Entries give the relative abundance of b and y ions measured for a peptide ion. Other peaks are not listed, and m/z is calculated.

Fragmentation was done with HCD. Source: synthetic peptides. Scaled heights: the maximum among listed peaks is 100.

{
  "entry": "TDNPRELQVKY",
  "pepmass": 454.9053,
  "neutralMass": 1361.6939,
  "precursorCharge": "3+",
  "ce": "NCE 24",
  "mz": [182.081, 217.082, 310.176, 331.125, 409.245, 413.706, 468.269, 477.736, 516.795, 537.303, 573.817, 631.330, 954.464, 1053.532],
  "intensity": [6, 26, 5, 4, 6, 2, 1, 2, 46, 3, 100, 49, 2, 3],
  "ion": ["y1", "b2", "y2", "b3", "y3", "b7++", "y7++", "b8++", "y8++", "y4", "y9++", "y10++", "b8", "b9"]
}

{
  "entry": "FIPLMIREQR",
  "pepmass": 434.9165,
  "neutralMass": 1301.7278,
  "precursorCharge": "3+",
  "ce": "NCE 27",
  "mz": [175.119, 261.160, 303.178, 416.727, 473.269, 521.795, 578.337],
  "intensity": [1, 4, 5, 6, 7, 100, 1],
  "ion": ["y1", "b2", "y2", "y6++", "y7++", "y8++", "y9++"]
}

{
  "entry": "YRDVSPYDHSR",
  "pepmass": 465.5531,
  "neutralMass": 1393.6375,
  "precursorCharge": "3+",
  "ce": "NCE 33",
  "mz": [175.119, 200.109, 218.103, 257.622, 262.151, 267.637, 311.153, 320.172, 339.154, 359.680, 387.680, 399.210, 431.196, 435.199, 514.237, 534.267, 567.254, 621.299, 677.300, 774.353, 861.385, 881.415, 996.442],
  "intensity": [12, 19, 2, 8, 22, 1, 13, 4, 3, 14, 36, 73, 4, 27, 73, 27, 1, 100, 43, 27, 2, 2, 10],
  "ion": ["y1", "y3++", "b3++", "y4++", "y2", "b4++", "b5++", "b2", "y5++", "b6++", "y6++", "y3", "y7++", "b3", "y4", "b4", "b9++", "b5", "y5", "y6", "y7", "b7", "b8"]
}

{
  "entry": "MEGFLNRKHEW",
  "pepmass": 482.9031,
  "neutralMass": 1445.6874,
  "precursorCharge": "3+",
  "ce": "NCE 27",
  "mz": [205.097, 261.090, 334.140, 435.222, 471.199, 491.764, 557.285, 565.299, 593.809, 599.294, 621.806, 658.331, 755.395, 869.438, 982.522],
  "intensity": [5, 12, 3, 1, 8, 18, 2, 8, 100, 2, 4, 92, 2, 2, 4],
  "ion": ["y1", "b2", "y2", "y6++", "y3", "y7++", "b9++", "y8++", "y9++", "y4", "b10++", "y10++", "y5", "y6", "y7"]
}

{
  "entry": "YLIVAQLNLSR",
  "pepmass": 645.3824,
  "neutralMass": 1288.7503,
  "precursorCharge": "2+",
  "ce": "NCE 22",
  "mz": [175.119, 262.151, 277.155, 375.235, 390.239, 450.767, 507.309, 560.344, 563.851, 602.362, 688.403, 730.421, 801.458, 900.526, 915.530, 1013.610, 1028.614],
  "intensity": [4, 11, 90, 5, 57, 5, 43, 13, 6, 26, 8, 48, 100, 96, 5, 63, 6],
  "ion": ["y1", "y2", "b2", "y3", "b3", "y8++", "y9++", "b5", "y10++", "y5", "b6", "y6", "y7", "y8", "b8", "y9", "b9"]
}

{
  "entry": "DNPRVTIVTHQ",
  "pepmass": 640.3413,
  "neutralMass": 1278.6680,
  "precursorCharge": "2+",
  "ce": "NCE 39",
  "mz": [147.076, 230.077, 284.135, 327.130, 342.177, 385.183, 398.719, 448.253, 483.231, 484.251, 498.777, 525.806, 567.307, 582.299, 582.828, 597.336, 683.347, 698.383, 796.431, 895.500, 996.547, 1133.606],
  "intensity": [59, 11, 80, 1, 9, 23, 4, 3, 16, 6, 7, 2, 8, 5, 5, 2, 31, 3, 74, 67, 100, 4],
  "ion": ["y1", "b2", "y2", "b3", "b6++", "y3", "b7++", "b8++", "b4", "y4", "b9++", "y9++", "b10++", "b5", "y10++", "y5", "b6", "y6", "b7", "b8", "b9", "b10"]
}

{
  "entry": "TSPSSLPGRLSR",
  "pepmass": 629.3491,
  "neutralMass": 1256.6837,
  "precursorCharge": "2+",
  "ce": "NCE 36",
  "mz": [175.119, 189.087, 262.151, 343.209, 375.235, 399.751, 535.309, 578.825, 685.410, 885.526, 972.559, 1069.611, 1083.579],
  "intensity": [24, 9, 3, 15, 6, 6, 100, 26, 26, 6, 6, 9, 6],
  "ion": ["y1", "b2", "y2", "y6++", "y3", "y7++", "y10++", "y11++", "y6", "y8", "y9", "y10", "b11"]
}

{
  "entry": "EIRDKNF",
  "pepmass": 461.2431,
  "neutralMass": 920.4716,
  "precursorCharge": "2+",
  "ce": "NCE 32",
  "mz": [166.086, 243.134, 280.129, 321.682, 340.180, 378.704, 396.722, 399.235, 514.262, 642.357, 679.352, 756.400, 792.436],
  "intensity": [37, 2, 13, 8, 3, 63, 14, 11, 24, 100, 22, 30, 4],
  "ion": ["y1", "b2", "y2", "b5++", "y5++", "b6++", "y6++", "b3", "b4", "b5", "y5", "b6", "y6"]
}

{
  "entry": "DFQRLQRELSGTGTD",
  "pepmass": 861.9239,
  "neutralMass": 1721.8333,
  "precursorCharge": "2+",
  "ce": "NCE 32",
  "mz": [235.092, 263.103, 292.114, 391.161, 393.162, 450.183, 472.757, 537.278, 547.262, 593.820, 637.336, 660.346, 665.847, 666.847, 716.371, 730.876, 744.881, 788.405, 795.405, 804.410, 935.443, 944.506, 1063.501, 1176.585],
  "intensity": [3, 2, 2, 1, 1, 1, 3, 5, 4, 3, 2, 2, 1, 2, 2, 3, 3, 3, 15, 100, 2, 2, 2, 5],
  "ion": ["y2", "b2", "y3", "b3", "y4", "y5", "b7++", "b8++", "b4", "b9++", "b10++", "b5", "b11++", "y12++", "b12++", "y13++", "b13++", "b6", "b14++", "y14++", "y9", "b7", "y10", "y11"]
}

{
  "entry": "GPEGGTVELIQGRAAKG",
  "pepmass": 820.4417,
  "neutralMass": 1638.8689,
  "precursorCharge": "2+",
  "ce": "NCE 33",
  "mz": [155.081, 204.134, 284.124, 341.146, 398.167, 499.215, 502.310, 559.331, 621.862, 678.883, 687.390, 727.326, 743.405, 782.926, 791.931, 800.474, 840.410, 913.558, 1042.600, 1141.669, 1242.716, 1299.738, 1356.759, 1485.802],
  "intensity": [37, 13, 32, 19, 11, 17, 8, 42, 9, 26, 65, 14, 8, 15, 12, 70, 11, 64, 100, 53, 29, 27, 38, 19],
  "ion": ["b2", "y2", "b3", "b4", "b5", "b6", "y5", "y6", "y12++", "y14++", "y7", "b8", "y15++", "b16++", "y16++", "y8", "b9", "y9", "y10", "y11", "y12", "y13", "y14", "y15"]
}

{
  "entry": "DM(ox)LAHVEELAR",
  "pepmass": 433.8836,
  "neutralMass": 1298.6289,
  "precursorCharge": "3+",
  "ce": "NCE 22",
  "mz": [175.119, 246.156, 263.070, 292.628, 342.163, 358.701, 359.240, 376.154, 406.684, 427.230, 447.191, 462.749, 471.205, 488.283, 519.291, 584.250, 592.808, 617.325, 716.394],
  "intensity": [3, 4, 23, 2, 2, 4, 5, 4, 4, 24, 1, 51, 2, 13, 100, 5, 4, 13, 6],
  "ion": ["y1", "y2", "b2", "b5++", "b6++", "y6++", "y3", "b3", "b7++", "y7++", "b4", "y8++", "b8++", "y4", "y9++", "b5", "y10++", "y5", "y6"]
}

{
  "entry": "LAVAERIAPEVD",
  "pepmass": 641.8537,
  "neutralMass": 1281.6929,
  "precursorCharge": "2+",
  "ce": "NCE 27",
  "mz": [134.045, 185.128, 233.113, 284.197, 355.234, 362.156, 412.753, 459.209, 461.279, 525.801, 530.246, 549.793, 575.335, 640.378, 753.462, 799.431, 824.499, 921.552, 928.473, 999.511, 1050.594, 1098.579, 1149.663, 1169.616],
  "intensity": [4, 26, 23, 9, 3, 2, 4, 65, 4, 19, 7, 1, 6, 11, 11, 2, 100, 1, 7, 23, 60, 16, 2, 4],
  "ion": ["y1", "b2", "y2", "b3", "b4", "y3", "b8++", "y4", "b9++", "b10++", "y5", "y10++", "b11++", "b6", "b7", "y7", "b8", "b9", "y8", "y9", "b10", "y10", "b11", "y11"]
}

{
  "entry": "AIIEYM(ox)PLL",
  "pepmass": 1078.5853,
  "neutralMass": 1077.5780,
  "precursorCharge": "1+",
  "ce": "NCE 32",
  "mz": [185.128, 245.186, 298.213, 342.239, 427.255, 489.274, 590.318, 652.337, 737.354, 834.407, 947.491],
  "intensity": [25, 12, 34, 100, 75, 47, 49, 2, 21, 4, 2],
  "ion": ["b2", "y2", "b3", "y3", "b4", "y4", "b5", "y5", "b6", "b7", "b8"]
}